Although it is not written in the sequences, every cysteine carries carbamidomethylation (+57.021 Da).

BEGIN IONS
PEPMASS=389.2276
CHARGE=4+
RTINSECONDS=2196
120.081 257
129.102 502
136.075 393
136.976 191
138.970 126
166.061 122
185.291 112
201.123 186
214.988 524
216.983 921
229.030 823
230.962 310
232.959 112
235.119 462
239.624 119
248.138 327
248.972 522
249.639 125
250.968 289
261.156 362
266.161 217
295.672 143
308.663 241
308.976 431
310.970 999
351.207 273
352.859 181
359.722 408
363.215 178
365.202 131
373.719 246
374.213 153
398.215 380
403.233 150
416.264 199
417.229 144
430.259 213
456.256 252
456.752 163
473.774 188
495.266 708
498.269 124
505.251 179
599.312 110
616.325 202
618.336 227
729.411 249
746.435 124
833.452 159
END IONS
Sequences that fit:
1. KARNYLLSLPHKN - confident
Calculated monoisotopic mass: 1552.8838 Da; Error: -1.6 ppm; Source protein: Mitogen-activated protein kinase 1 (MAPK1, P28482); Taxon: Homo sapiens; Stretches of unproven order: K1-L6, K12-N13
Fragment annotation: y2 at 261.156 | y3 at 398.215 | y4 at 495.266 | y4²⁺ at 248.138 | b6 at 746.435 | b6²⁺ at 373.719 | b7²⁺ at 430.259 | b8²⁺ at 473.774 | y4-NH3²⁺ at 239.624 | b5-NH3 at 616.325 | b5-NH3²⁺ at 308.663 | b6-NH3 at 729.411 | b6-NH3²⁺ at 365.202 | internal PHK at 363.215 | internal ARNY at 505.251 | Imm-Y at 136.075

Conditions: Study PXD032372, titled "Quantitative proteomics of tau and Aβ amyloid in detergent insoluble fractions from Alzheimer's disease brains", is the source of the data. Sample species: Homo sapiens. Conditions of this sample: material: frontal cortex; clinical group: Alzheimer's disease. Proteolytic enzyme: Lys-N. MS/MS on Orbitrap Eclipse, fragmentation by HCD.